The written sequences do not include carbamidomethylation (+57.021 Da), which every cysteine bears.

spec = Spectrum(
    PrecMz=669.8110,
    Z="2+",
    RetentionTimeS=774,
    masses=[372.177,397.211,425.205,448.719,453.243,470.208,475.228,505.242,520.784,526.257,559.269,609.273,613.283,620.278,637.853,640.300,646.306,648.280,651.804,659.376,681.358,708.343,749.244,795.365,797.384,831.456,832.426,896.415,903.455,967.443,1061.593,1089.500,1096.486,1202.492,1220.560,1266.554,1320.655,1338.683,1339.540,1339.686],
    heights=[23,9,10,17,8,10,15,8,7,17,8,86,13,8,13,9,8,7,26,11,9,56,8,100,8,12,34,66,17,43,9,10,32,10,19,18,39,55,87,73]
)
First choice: ELEATSVSM(+15.99)EAR
ID confidence: good
Could also be: n/a
PTMs: oxidation on M9
Molecular formula: C53H91N15O23S
Precursor mass error: -4.4 ppm
Cleavages seen: 6 of 11
Neutral mass: 1337.607 Da
Residues whose order the peaks leave open: E1-L2, S8-R12
Fragment matches: 372.177: b3+ | 425.205: b4-H2O+ | 448.719: y8++ | 475.228: y9-H2O++ | 526.257: b5-H2O+ | 609.273: y5+ | 613.283: b6-H2O+ | 708.343: y6+ | 795.365: y7+ | 896.415: y8+ | 903.455: y9-CH4SO+ | 967.443: y9+ | 1096.486: y10+

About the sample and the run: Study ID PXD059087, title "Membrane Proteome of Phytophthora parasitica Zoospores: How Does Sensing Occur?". The origin of the sample is Phytophthora nicotianae. Flagella and cell bodies separated, membrane proteins enriched (Mem-PER kit), SDS-PAGE gel bands trypsin-digested, C18 desalted; nanoElute C18 Aurora column, timsTOF Pro, positive DDA-PASEF, PEAKS label-free quantification. Conditions of this sample: material: zoospore flagella membrane fraction; time: zoospore stage; medium: V8 liquid medium, then 2% water agar for 7 days, zoospores released in water; extract: membrane-enriched (Mem-PER), SDS-PAGE gel band in-gel tryptic digest. Peptides were produced with trypsin as the protease. Acquisition instrument: timsTOF Pro.